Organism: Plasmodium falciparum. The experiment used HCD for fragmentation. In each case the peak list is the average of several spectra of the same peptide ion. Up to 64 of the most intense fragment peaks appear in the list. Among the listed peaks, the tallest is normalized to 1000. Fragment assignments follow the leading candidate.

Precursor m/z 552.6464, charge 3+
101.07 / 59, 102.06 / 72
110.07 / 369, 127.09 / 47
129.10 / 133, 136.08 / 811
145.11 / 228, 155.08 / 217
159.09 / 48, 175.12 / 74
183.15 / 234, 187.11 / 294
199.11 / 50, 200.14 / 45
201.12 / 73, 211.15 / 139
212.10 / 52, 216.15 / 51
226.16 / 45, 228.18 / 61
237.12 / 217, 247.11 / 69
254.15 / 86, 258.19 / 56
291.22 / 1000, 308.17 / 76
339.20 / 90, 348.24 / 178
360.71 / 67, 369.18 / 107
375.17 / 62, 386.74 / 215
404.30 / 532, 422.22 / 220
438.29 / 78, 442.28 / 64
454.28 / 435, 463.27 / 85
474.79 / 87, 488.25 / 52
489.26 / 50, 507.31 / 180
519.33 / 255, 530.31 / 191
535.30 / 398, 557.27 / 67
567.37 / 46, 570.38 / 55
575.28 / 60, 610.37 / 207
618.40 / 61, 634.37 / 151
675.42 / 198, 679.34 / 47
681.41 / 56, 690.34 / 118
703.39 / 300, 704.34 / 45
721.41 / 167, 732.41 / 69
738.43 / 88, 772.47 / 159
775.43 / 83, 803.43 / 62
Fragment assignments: 291.22 [y1] | 136.08 [Y immonium] | 404.30 [y2] | 535.30 [b3] | 703.39 [b5-H2O] | 187.11 [int VS] | 519.33 [y3] | 145.11 [whole tag] | 422.22 [b2] | 155.08 [int PG] | 386.74 [y6++] | 675.42 [y5] | 507.31 [a3] | 721.41 [b5] | 772.47 [y6] | 634.37 [b4] | 369.18 [int PGVD] | 254.15 [int PGV] | 308.17 [b1] | 618.40 [y4] | 127.09 [int PG-CO]
Leading candidate: [iTRAQ4plex]-YNLVSYPGVDLK[iTRAQ4plex]
Match probability: 99%
Runners-up: none close
Modifications: an iTRAQ 4-plex tag on the N-terminus and an iTRAQ 4-plex tag on K12; Formula: C72[13C]6H122N16[15N]2O21; Theoretical neutral mass: 1654.9174 Da; Share of listed intensity explained: 57%